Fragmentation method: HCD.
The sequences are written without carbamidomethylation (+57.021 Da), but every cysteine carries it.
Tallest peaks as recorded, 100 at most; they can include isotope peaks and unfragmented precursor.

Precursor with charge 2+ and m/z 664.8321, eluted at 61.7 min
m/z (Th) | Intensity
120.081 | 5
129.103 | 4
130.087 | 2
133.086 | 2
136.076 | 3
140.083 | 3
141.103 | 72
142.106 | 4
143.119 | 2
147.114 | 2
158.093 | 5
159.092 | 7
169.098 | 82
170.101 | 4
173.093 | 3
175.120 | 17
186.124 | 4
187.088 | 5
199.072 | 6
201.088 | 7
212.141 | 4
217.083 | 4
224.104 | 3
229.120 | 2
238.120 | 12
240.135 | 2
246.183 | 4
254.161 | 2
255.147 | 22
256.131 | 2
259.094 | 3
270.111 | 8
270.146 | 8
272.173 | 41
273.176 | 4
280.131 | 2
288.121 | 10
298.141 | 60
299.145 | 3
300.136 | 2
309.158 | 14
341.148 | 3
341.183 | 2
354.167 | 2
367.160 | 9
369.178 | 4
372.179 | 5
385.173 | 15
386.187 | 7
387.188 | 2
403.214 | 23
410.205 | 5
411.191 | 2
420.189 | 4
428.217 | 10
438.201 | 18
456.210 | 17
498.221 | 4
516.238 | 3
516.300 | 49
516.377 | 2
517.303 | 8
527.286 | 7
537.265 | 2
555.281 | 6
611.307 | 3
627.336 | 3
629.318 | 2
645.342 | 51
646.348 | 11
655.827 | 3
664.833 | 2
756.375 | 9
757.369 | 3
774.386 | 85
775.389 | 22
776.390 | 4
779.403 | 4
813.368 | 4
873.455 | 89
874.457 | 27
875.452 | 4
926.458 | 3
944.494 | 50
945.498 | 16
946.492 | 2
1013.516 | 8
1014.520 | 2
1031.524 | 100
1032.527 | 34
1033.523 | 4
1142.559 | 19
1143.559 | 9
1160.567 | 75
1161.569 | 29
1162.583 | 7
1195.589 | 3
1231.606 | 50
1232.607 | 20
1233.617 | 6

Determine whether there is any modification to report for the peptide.
No, none.

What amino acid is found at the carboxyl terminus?
R, arginine.

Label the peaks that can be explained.
1031.524 = y9, 873.455 = y7, 774.386 = y6, 169.098 = b2, 1160.567 = y10, 141.103 = a2, 298.141 = b3, 645.342 = y5, 944.494 = y8, 1231.606 = y11, 516.300 = y4, 272.173 = y2, 1032.527 = y9 iso1, 1161.569 = y10 iso1, 874.457 = y7 iso1, 403.214 = y3, 255.147 = y2-NH3, 775.389 = y6 iso1, 1232.607 = y11 iso1, 1142.559 = y10-H2O, 438.201 = b5-H2O, 175.120 = y1, 456.210 = b5, 945.498 = y8 iso1, 385.173 = b4, 646.348 = y5 iso1, 288.121 = internal AES, 428.217 = a5, 367.160 = b4-H2O, 756.375 = y6-H2O, 1143.559 = y10-H2O iso1, 270.146 = a3, 1013.516 = y9-H2O, 517.303 = y4 iso1, 270.111 = internal AES-H2O, 386.187 = y3-NH3, 201.088 = internal AE, 527.286 = a6, 199.072 = internal ES-H2O, 555.281 = b6, 1233.617 = y11 iso2, 158.093 = y1-NH3, 372.179 = internal EEL, 217.083 = internal ES, 776.390 = y6 iso2, 170.101 = b2 iso1, 813.368 = b8, 142.106 = a2 iso1, 1033.523 = y9 iso2, 273.176 = y2 iso1, 299.145 = b3 iso1, 655.827 = parent-H2O++, 259.094 = internal EE, 926.458 = b9, 173.093 = internal AE-CO, 627.336 = y5-H2O, 387.188 = internal ESAV, 280.131 = b3-H2O, 229.120 = internal VE, 537.265 = b6-H2O, 354.167 = internal EEL-H2O, 664.833 = parent++, 254.161 = y2-H2O, 1014.520 = y9-H2O iso1

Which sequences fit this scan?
{"PAESAVEELMPR": 0.99}